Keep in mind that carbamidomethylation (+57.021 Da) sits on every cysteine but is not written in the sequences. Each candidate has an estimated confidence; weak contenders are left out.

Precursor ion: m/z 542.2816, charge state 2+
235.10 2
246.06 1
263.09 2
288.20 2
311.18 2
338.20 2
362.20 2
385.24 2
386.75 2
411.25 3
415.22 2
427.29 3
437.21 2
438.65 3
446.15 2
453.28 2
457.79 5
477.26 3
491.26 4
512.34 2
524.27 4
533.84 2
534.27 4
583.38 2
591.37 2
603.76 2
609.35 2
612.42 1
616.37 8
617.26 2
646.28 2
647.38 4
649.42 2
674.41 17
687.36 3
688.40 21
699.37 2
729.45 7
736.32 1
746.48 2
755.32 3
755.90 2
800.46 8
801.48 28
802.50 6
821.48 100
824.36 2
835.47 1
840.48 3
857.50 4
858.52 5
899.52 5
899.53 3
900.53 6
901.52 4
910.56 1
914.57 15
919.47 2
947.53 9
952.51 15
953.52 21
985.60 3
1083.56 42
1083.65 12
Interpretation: MMFK[hydroxyisobutyryl]EALK
Estimated confidence: moderate
Alternative assignments: MMFKEALK[hydroxyisobutyryl], very weak
The doubt is over which residue is modified.
Protein: Leucine--tRNA ligase, cytoplasmic (Lars1, Q8BMJ2)
Residues: 817-824
Species: Mus musculus
Neutral mass: 1082.549 Da
Assignments, taking the likeliest candidate: b2 (263.09), y6 2+ (411.25), y5 (674.41), b5-NH3 (736.32), y6 (821.48), b6 (824.36), y7 (952.51), precursor (1083.56)

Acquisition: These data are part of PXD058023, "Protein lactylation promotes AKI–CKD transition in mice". The specimen is from Mus musculus. Experimental condition: material: kidney. Cleaved with trypsin. Source instrument: timsTOF Pro. Processing: isotope clusters collapsed and converted to charge 1; other peaks left as measured.